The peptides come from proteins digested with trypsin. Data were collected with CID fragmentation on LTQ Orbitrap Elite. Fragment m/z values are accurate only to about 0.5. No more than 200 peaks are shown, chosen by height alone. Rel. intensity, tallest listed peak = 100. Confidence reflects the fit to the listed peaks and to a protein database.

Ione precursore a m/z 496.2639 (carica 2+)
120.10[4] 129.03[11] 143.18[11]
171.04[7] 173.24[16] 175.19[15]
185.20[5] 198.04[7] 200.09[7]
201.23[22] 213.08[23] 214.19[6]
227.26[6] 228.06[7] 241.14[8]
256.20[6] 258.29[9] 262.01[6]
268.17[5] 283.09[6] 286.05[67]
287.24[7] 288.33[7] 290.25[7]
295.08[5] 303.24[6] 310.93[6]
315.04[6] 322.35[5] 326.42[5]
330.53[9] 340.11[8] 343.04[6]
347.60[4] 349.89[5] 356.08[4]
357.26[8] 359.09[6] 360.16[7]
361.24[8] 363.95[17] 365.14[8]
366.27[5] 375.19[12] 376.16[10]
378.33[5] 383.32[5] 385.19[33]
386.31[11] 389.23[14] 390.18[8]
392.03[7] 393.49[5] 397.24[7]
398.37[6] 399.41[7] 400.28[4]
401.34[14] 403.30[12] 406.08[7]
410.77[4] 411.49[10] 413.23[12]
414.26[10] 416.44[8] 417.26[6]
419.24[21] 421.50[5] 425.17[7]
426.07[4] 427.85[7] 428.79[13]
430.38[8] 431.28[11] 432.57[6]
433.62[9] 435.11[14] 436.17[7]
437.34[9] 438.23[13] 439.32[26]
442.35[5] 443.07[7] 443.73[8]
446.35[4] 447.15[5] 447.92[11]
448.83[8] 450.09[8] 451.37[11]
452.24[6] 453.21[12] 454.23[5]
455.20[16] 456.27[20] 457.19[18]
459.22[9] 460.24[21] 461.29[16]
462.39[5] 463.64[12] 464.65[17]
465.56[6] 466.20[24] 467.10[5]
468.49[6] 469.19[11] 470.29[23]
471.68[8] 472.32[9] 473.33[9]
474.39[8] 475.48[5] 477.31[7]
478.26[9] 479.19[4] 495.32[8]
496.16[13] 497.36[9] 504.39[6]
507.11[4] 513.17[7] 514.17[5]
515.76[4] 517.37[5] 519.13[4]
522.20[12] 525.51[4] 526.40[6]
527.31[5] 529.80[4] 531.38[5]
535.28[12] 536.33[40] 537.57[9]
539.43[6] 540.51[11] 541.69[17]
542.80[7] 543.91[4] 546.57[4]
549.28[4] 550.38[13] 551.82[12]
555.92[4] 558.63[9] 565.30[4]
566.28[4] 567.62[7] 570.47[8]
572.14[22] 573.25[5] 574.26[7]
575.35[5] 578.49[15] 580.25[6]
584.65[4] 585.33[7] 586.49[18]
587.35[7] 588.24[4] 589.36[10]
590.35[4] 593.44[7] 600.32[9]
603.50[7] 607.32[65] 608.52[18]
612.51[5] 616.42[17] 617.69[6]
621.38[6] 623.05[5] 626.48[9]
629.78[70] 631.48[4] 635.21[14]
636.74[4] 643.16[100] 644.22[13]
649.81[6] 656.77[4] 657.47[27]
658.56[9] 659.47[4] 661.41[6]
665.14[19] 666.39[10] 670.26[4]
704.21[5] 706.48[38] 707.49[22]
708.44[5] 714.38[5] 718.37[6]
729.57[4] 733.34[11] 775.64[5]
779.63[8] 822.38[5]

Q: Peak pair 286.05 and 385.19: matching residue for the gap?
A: The observed gap, 99.14, agrees with the residue mass of valine (V), 99.07.

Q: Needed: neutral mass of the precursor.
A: M = (m/z − 1.00728) × 2 = 990.513 Da.

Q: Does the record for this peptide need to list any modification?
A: Yes, it has carbamidomethylation on the N-terminus.

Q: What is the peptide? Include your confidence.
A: [+57.0215]-IDVAFVDR
Reliability: 85%
Runners-up: something else (15%)

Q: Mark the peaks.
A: [(175.19, "y1"), (290.25, "y2"), (389.23, "y3"), (536.33, "y4"), (607.32, "y5"), (706.48, "y6"), (286.05, "b2"), (385.19, "b3"), (456.27, "b4"), (589.36, "y5-H2O"), (268.17, "b2-H2O"), (438.23, "b4-H2O"), (585.33, "b5-H2O"), (143.18, "a1"), (357.26, "a3"), (120.10, "imm F"), (386.31, "b3 M+1"), (608.52, "y5 M+1"), (707.49, "y6 M+1")]

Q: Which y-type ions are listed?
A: y1, y2, y3, y4, y5 and y6.

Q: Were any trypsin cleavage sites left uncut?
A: No, none.

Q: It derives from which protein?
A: Pachytene checkpoint protein 2 homolog (TRIP13, Q15645), residues 305 to 312.

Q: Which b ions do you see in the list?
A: b2, b3 and b4.